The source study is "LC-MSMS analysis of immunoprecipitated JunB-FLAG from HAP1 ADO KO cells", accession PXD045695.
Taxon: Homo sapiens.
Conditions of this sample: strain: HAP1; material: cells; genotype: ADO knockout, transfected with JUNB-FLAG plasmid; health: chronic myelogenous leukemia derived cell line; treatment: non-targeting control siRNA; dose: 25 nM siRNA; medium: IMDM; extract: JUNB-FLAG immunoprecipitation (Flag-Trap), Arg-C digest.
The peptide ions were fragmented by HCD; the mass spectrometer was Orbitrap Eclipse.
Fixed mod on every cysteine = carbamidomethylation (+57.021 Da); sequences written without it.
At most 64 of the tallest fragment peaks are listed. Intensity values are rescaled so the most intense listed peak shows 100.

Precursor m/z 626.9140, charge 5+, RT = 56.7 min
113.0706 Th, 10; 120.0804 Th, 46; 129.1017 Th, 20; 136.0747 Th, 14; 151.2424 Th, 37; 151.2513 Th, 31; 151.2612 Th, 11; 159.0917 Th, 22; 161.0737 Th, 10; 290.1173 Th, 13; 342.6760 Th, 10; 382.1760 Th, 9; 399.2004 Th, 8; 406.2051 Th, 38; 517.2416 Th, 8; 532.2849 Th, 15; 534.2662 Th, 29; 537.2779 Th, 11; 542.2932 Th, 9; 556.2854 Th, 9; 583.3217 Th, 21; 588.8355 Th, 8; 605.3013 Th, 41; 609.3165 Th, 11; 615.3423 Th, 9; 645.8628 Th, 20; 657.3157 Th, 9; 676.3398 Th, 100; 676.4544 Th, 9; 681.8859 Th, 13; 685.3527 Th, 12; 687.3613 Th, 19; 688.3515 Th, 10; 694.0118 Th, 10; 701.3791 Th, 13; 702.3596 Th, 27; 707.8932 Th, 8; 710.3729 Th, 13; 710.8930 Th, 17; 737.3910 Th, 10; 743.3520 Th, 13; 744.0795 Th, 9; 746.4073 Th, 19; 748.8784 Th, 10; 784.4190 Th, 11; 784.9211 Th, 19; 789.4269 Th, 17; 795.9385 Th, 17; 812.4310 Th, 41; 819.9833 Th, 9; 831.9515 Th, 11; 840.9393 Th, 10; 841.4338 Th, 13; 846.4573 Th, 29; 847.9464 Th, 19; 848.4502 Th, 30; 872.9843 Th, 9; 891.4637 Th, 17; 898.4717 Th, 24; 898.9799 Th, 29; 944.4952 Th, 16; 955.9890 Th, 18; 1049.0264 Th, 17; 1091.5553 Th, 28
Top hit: KWTGTQFGQWDTAGFENEDQKLKFLR
Reliability: highly likely
Also possible: none close
Chemical formula: C143H208N38O42
Monoisotopic mass: 3129.5308 Da
Intensity explained: 30%
Bonds covered: 9 of 25
Source protein: Lysine-rich nucleolar protein 1 (KNOP1, Q1ED39)
Organism: Homo sapiens
Measured neutral mass: 3129.534 Da
Order taken from the database: K1-Q6, F7-Q9, G14-E16, E18-K21, L22-R26
What each peak is: 120.0804: imm F; 159.0917: imm W; 342.6760: b6-H2O++; 399.2004: b3-NH3+; 556.2854: b5-H2O+; 588.8355: y9++; 645.8628: y10++; 676.4544: y5+; 701.3791: y11-H2O++; 702.3596: b6+; 812.4310: y13++; 847.9464: y14++; 848.4502: y14++ 13C; 898.4717: y15++; 898.9799: y15++ 13C; 955.9890: y16++; 1049.0264: y17++
Probably co-isolated: GMTVEGLKQFIAAQGSSR, 3+, precursor 627.33. Ions: 290.1173: b3+; 406.2051: y4+; 534.2662: y5+; 605.3013: y6+; 676.3398: y7+; 789.4269: y8+; 944.4952: b9+; 1091.5553: b10+